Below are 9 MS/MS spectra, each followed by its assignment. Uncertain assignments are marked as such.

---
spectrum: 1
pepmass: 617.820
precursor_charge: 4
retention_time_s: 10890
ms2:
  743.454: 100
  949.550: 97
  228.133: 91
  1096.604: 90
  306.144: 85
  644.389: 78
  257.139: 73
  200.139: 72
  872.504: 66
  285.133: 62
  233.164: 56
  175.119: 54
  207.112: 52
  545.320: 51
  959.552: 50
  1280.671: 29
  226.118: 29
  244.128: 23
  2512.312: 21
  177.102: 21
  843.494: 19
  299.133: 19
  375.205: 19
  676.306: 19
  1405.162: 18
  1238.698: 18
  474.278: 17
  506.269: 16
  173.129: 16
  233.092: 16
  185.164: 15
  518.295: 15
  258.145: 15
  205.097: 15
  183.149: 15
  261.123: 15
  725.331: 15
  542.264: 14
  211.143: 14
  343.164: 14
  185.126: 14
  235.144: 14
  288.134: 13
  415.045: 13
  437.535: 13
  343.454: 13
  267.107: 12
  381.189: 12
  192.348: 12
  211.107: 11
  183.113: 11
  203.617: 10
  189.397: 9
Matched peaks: 175.119 = y1, 474.278 = y3, 545.320 = y4, 644.389 = y5, 743.454 = y6, 872.504 = y7, 1096.604 = y9, 1280.671 = y11, 306.144 = b3, 288.134 = b3-H2O, 343.164 = internal NLD, 375.205 = internal FIN
Possible sequences: {"TGFINLDKPSN[Deamidated]PSSHEVVAWIR": "low", "TGFIN[Deamidated]LDKPSNPSSHEVVAWIR": "very low"}
Positional isomers that this scan does not fully resolve.
Measured neutral mass: 2467.251 Da

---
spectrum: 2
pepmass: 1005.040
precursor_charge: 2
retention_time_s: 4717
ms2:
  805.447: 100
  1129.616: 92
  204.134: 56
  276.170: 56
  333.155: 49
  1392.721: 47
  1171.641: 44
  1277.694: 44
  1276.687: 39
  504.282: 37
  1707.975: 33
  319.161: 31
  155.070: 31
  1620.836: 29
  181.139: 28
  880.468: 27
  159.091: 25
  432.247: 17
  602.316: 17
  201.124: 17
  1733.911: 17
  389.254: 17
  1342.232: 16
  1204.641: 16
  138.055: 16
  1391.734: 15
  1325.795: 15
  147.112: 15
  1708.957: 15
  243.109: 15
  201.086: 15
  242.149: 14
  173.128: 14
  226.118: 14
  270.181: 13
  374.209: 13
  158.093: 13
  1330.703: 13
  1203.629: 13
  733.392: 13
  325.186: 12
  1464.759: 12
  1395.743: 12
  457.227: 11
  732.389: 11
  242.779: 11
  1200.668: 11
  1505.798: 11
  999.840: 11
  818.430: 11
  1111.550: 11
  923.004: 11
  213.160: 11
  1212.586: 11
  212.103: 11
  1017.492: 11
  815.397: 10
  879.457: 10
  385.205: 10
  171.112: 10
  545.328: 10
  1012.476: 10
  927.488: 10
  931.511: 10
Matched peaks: 147.112 = y1, 204.134 = y2, 319.161 = y3, 432.247 = y4, 545.328 = y5, 805.447 = y7, 1277.694 = y11, 1392.721 = y12, 1505.798 = y13, 1620.836 = y14, 1733.911 = y15, 931.511 = y16++, 276.170 = b2, 389.254 = b3, 504.282 = b4, 732.389 = b6, 879.457 = b7, 1204.641 = b10, 1464.759 = b12, 923.004 = y16-NH3++, 374.209 = internal LPY, 457.227 = internal LDLD, 602.316 = internal PYLLD
Possible sequences: {"FKLDLDFPN[Deamidated]LPYLLDGK": "high", "FKLDLDFPNLPYLLDGK as its M+1 isotope": "very low"}
A deamidated peptide is hard to tell from a heavier isotope of the unmodified one.
Modified residues: deamidation on N9
Bond coverage: 13 of 16
Measured neutral mass: 2008.065 Da
Order not shown by the fragments: P8-L10, P11-Y12

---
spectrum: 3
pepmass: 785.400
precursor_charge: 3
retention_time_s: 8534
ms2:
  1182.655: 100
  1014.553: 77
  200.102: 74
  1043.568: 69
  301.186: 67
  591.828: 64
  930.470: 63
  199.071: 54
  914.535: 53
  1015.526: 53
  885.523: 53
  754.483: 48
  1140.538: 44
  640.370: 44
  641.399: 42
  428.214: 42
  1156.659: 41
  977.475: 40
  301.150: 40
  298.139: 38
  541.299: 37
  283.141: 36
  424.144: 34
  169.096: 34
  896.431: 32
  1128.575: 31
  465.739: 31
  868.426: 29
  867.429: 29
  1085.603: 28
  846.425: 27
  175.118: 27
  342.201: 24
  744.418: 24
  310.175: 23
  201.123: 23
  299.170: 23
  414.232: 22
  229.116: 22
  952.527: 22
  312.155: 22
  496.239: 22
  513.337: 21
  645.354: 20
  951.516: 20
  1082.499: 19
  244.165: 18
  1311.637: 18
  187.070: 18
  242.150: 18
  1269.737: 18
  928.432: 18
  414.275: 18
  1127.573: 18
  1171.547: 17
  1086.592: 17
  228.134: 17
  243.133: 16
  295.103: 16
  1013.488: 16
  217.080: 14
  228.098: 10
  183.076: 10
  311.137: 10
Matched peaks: 244.165 = y2, 301.186 = y3, 414.275 = y4, 513.337 = y5, 641.399 = y6, 754.483 = y7, 885.523 = y8, 1014.553 = y9, 1085.603 = y10, 1182.655 = y11, 591.828 = y11++, 200.102 = b2, 299.170 = b3, 428.214 = b4, 541.299 = b5, 640.370 = b6, 1171.547 = b11, 183.076 = b2-NH3, 896.431 = b9-NH3, 298.139 = internal EPA, 342.201 = internal VEI
Possible sequences: {"AQVEIVTDGEEPAEMIQVLGPK as its M+1 isotope": "high"}
Modified residues: none
Bond coverage: 15 of 21
Measured neutral mass: 2353.178 Da (M+1 peak)
Order not shown by the fragments: A1-Q2, T7-E11, P21-K22

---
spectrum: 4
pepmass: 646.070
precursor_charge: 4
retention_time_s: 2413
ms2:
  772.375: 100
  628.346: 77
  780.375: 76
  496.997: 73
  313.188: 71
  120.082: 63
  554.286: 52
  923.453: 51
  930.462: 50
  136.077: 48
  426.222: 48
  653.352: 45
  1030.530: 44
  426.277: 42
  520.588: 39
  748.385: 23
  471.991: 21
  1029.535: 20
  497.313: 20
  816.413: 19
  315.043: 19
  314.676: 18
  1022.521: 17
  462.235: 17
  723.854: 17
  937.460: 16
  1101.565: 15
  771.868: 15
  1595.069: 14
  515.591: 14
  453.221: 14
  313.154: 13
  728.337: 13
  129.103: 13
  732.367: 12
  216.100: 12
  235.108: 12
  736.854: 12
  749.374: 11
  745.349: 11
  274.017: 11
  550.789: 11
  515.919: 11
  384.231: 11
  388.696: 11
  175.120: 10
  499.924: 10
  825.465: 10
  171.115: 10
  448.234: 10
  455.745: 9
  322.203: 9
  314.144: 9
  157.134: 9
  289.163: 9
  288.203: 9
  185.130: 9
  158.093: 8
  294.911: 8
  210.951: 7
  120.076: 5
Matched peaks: 175.120 = y1, 289.163 = y2, 426.222 = y3, 554.286 = y4, 653.352 = y5, 816.413 = y6, 930.462 = y7, 1029.535 = y8, 550.789 = y9++, 780.375 = y13++, 520.588 = y13+++, 129.103 = b2++, 388.696 = b7++, 923.453 = b8, 462.235 = b8++, 1022.521 = b9, 158.093 = y1-NH3, 771.868 = y13-NH3++, 453.221 = b8-H2O++, 1101.565 = b10-H2O, 171.115 = internal AV, 216.100 = internal TN, 235.108 = internal SF, 313.154 = internal PTN, 120.082 = imm F, 136.077 = imm Y
Possible sequences: {"KKDSETSFVPTNM[Oxidation]AVNYVQHNR": "very high"}
Modified residues: oxidation on M13
Bond coverage: 13 of 21
Measured neutral mass: 2580.251 Da
Order not shown by the fragments: D3-S7, P10-M13

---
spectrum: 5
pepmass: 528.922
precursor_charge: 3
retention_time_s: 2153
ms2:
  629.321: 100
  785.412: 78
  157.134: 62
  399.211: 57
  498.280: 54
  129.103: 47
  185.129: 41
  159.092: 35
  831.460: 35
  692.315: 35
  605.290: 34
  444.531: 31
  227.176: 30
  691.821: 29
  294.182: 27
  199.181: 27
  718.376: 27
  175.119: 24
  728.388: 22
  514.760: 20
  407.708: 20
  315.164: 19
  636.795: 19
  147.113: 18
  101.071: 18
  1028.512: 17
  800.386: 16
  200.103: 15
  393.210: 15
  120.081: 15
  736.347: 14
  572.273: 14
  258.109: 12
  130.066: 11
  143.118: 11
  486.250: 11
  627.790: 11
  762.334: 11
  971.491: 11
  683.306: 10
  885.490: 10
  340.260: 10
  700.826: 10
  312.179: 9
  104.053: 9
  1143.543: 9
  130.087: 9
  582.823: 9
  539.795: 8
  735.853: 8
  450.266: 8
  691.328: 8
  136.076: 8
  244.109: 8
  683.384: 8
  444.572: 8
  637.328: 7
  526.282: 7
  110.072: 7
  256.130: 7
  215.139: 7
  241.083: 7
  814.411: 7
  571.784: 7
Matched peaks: 175.119 = y1, 312.179 = y2, 399.211 = y3, 498.280 = y4, 629.321 = y5, 315.164 = y5++, 728.388 = y6, 785.412 = y7, 393.210 = y7++, 971.491 = y8, 486.250 = y8++, 1028.512 = y9, 514.760 = y9++, 1143.543 = y10, 572.273 = y10++, 636.795 = y11++, 700.826 = y12++, 736.347 = y13++, 185.129 = b2, 627.790 = y11-H2O++, 691.821 = y12-H2O++, 692.315 = y12-NH3++, 157.134 = a2, 200.103 = internal AQ, 244.109 = internal GW, 258.109 = internal QE, 101.071 = imm Q, 104.053 = imm M, 110.072 = imm H, 159.092 = imm W
Possible sequences: {"LAQEN[Deamidated]GWGVMVSHR": "very high"}
Modified residues: deamidation on N5
Bond coverage: 13 of 13
Measured neutral mass: 1583.744 Da
Order not shown by the fragments: none

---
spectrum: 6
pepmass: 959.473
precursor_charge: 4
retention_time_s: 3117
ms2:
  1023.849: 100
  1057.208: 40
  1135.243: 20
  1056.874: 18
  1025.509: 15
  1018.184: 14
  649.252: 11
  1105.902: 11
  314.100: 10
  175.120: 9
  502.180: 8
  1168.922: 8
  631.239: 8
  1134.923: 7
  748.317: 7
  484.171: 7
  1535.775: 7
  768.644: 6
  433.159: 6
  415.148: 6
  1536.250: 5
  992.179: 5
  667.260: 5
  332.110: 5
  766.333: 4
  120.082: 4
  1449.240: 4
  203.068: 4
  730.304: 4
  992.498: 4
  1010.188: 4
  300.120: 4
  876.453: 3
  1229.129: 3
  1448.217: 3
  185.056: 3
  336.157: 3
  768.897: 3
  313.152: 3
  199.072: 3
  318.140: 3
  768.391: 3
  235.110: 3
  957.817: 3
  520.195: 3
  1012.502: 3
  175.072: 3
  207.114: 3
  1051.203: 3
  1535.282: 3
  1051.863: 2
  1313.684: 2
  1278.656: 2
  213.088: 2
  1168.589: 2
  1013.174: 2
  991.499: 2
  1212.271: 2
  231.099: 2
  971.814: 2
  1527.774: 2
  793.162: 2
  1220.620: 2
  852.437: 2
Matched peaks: 175.120 = y1, 852.437 = y20+++, 1313.684 = y21++, 957.817 = y23+++, 991.499 = y24+++, 1535.282 = y25++, 1023.849 = y25+++, 1056.874 = y26+++, 1105.902 = y27+++, 1134.923 = y28+++, 1168.589 = y29+++, 203.068 = b2, 332.110 = b3, 433.159 = b4, 520.195 = b5, 667.260 = b6, 766.333 = b7, 1527.774 = y12-NH3, 185.056 = b2-H2O, 314.100 = b3-H2O, 415.148 = b4-H2O, 502.180 = b5-H2O, 649.252 = b6-H2O, 748.317 = b7-H2O, 175.072 = a2, 207.114 = internal SF-CO, 213.088 = internal ET-H2O, 231.099 = internal ET, 235.110 = internal SF, 313.152 = internal PTN, 336.157 = internal TSF, 120.082 = imm F, 1057.208 = y26+++ isotope, 1168.922 = y29+++ isotope, 1535.775 = y25++ isotope
Possible sequences: {"DSETSFVPTNMAVNYVQHNRFYHEELNAPIRR": "high"}
Modified residues: none
Bond coverage: 11 of 31
Measured neutral mass: 3833.863 Da
Order not shown by the fragments: D1-S2, N10-M11, V13-R31

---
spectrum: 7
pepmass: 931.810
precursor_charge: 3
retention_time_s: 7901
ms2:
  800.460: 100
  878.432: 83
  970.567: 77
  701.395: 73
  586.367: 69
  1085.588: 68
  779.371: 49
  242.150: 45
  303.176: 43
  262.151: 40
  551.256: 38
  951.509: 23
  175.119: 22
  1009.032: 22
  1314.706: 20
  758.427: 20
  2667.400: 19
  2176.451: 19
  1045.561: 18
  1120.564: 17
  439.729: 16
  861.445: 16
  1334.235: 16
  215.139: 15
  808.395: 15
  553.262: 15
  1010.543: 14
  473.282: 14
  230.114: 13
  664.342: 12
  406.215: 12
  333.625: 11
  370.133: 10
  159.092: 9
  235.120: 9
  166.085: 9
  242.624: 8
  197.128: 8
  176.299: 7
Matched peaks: 175.119 = y1, 303.176 = y3, 473.282 = y5, 586.367 = y6, 701.395 = y7, 800.460 = y8, 970.567 = y10, 1085.588 = y11, 1314.706 = y13, 242.150 = b2, 808.395 = b7, 197.128 = internal LT-H2O, 215.139 = internal LT, 230.114 = internal TQ
Possible sequences: {"LQYFGQALSGGQDLTQDGLVDLAVGAR as its M+1 isotope": "moderate", "LQYFGQALSGGQ[Deamidated]DLTQDGLVDLAVGAR": "very low"}
Measured neutral mass: 2792.408 Da (M+1 peak)

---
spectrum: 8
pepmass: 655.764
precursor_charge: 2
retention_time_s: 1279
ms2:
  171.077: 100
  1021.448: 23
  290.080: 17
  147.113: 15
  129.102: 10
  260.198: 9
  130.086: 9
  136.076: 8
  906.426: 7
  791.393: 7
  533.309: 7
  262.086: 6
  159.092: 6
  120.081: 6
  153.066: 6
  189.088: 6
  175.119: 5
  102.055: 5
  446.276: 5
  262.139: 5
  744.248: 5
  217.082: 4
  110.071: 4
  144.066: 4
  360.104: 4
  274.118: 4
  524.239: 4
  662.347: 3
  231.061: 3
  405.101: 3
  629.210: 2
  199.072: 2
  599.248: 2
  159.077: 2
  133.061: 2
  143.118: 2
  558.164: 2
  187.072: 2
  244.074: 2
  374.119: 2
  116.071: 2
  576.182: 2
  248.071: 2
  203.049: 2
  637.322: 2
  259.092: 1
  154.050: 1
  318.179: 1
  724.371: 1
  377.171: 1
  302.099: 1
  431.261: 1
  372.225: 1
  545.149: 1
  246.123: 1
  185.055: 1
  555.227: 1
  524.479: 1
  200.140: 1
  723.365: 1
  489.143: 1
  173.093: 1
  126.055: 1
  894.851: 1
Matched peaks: 147.113 = y1, 260.198 = y2, 446.276 = y3, 533.309 = y4, 662.347 = y5, 791.393 = y6, 906.426 = y7, 1021.448 = y8, 290.080 = b2, 405.101 = b3, 129.102 = y1-H2O, 130.086 = y1-NH3, 262.086 = a2, 360.104 = internal DDE, 374.119 = internal DEE, 489.143 = internal DDEE, 102.055 = imm E, 159.092 = imm W
Possible sequences: {"[Carbamyl]-DMDDEESWIK": "very high"}
Modified residues: carbamylation on the N-terminus
Bond coverage: 8 of 9
Measured neutral mass: 1309.513 Da
Order not shown by the fragments: D1-M2

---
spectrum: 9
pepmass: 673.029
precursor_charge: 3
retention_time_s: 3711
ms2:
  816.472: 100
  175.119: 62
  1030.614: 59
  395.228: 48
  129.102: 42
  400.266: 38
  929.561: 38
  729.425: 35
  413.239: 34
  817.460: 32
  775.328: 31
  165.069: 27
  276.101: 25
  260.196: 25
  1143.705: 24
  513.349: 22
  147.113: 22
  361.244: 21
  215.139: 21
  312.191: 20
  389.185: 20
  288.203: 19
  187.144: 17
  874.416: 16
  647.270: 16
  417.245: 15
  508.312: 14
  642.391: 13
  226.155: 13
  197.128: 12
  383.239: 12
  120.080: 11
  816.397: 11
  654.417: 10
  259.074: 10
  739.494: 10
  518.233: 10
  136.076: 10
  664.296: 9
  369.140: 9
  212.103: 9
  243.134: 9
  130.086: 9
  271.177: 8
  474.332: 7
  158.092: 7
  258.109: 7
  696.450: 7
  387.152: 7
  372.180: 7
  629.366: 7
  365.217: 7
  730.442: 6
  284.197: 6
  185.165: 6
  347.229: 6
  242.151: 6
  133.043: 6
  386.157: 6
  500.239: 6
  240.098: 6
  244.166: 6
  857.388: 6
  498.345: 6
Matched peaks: 175.119 = y1, 400.266 = y3, 513.349 = y4, 642.391 = y5, 729.425 = y6, 365.217 = y6++, 276.101 = b2, 389.185 = b3, 518.233 = b4, 647.270 = b5, 775.328 = b6, 158.092 = y1-NH3, 383.239 = y3-NH3, 212.103 = b2-CH4SO, 259.074 = b2-NH3, 369.140 = internal EEQ-H2O, 387.152 = internal EEQ
Possible sequences: {"M[Oxidation]QLEEQVLTISSEIPKR": "very high"}
Modified residues: oxidation on M1
Bond coverage: 10 of 16
Measured neutral mass: 2016.065 Da
Order not shown by the fragments: M1-Q2, V7-S11, P15-K16

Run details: Organism(s): Homo sapiens. The digesting enzyme was trypsin. Ion dissociation was performed by HCD.